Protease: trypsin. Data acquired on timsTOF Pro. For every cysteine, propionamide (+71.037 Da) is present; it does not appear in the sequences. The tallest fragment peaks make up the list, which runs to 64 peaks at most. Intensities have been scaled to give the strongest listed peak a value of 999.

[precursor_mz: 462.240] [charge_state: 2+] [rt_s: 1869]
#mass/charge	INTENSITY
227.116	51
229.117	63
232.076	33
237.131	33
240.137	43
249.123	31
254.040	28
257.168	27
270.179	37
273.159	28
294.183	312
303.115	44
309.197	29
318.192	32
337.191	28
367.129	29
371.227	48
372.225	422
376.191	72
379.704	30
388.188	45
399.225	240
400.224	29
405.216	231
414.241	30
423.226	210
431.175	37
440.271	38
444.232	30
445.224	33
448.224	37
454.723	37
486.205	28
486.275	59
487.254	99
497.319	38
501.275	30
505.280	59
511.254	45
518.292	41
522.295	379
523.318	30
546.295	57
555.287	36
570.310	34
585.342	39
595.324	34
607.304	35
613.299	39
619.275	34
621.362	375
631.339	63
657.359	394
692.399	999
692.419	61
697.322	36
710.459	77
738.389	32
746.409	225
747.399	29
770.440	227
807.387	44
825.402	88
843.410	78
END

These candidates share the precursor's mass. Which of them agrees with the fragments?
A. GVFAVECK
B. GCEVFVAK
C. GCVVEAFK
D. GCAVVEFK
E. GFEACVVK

The answer is D. Count the b and y ions that match: 0 for A, 2 for B, 3 for C, 7 for D and 0 for E.

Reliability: 0.99
Assigned peaks: 294.183: y2+, 423.226: y3+, 522.295: y4+, 621.362: y5+, 692.399: y6+, 232.076: b2+, 303.115: b3+, 405.216: y3-H2O+, 229.117: int. VE, 376.191: int. VEF, 399.225: int. AVVE, 444.232: int. CAVV